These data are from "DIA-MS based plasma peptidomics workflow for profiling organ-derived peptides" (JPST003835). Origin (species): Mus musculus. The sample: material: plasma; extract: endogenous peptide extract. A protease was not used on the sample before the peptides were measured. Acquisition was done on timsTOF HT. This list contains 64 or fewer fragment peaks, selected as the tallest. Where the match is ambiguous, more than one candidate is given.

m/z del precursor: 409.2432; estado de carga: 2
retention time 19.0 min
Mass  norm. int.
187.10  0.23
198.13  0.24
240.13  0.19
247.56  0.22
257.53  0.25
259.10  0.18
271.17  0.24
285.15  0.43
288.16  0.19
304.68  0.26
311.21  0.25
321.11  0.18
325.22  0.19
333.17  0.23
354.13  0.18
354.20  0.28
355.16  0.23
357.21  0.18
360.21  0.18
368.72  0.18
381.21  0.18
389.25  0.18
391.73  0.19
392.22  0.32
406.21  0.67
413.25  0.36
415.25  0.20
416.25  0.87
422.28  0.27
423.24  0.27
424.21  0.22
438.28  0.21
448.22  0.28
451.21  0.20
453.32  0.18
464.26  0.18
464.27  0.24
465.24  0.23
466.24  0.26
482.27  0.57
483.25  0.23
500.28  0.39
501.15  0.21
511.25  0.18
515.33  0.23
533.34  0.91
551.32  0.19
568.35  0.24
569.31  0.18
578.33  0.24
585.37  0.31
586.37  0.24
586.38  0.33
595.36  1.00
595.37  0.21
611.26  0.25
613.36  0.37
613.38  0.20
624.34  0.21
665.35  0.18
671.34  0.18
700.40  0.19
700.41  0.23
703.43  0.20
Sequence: NGLKSLSV
Assignment confidence: 0.98
Runners-up: -
Modified residues: none | Molecular formula: C35H64N10O12 | Monoisotopic mass: 816.4705 Da | Bonds covered: 6 of 7 | Order not shown by the fragments: G2-L3
Peak identities:
m/z 187.10: y(2)-H2O
m/z 198.13: b(4)-H2O(2+)
m/z 285.15: b(3)
m/z 413.25: b(4)
m/z 416.25: internal-KSLS
m/z 482.27: b(5)-H2O
m/z 483.25: b(5)-NH3
m/z 500.28: b(5)
m/z 515.33: y(5)-H2O
m/z 533.34: y(5)
m/z 585.37: a(6)
m/z 595.36: b(6)-H2O
m/z 613.36: b(6)
m/z 700.40: b(7)
m/z 703.43: y(7)